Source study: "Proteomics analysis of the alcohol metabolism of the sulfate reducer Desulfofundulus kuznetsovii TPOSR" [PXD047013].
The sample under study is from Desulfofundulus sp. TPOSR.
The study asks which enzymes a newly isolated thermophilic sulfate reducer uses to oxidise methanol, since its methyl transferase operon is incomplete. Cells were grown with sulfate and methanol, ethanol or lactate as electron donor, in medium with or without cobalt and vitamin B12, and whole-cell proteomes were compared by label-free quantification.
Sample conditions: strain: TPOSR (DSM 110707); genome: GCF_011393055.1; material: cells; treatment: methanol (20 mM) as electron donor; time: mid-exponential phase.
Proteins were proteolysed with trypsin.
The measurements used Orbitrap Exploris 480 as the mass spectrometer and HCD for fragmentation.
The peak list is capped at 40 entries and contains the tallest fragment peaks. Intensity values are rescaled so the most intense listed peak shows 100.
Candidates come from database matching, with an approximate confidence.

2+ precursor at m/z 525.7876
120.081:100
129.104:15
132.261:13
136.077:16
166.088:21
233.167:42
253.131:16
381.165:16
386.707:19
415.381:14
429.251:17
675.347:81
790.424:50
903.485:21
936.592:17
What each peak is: 166.088 (y_1), 790.424 (y_7), 903.485 (y_8), 675.347 (b_6), 386.707 (b_7++), 429.251 (b_4-NH3), 233.167 (a_2), 120.081 (F immonium)
Top candidate: FLGKDNPLF
Probability: 0.99
Mods: none
Elemental formula: C51H75N11O13
Calculated monoisotopic mass: 1049.5546 Da
Explained intensity: 77%
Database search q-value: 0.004
Protein: Signal recognition particle protein (ffh, A0A1M6KU80)
Residues: 439-447
Order not shown by the fragments: G3-N6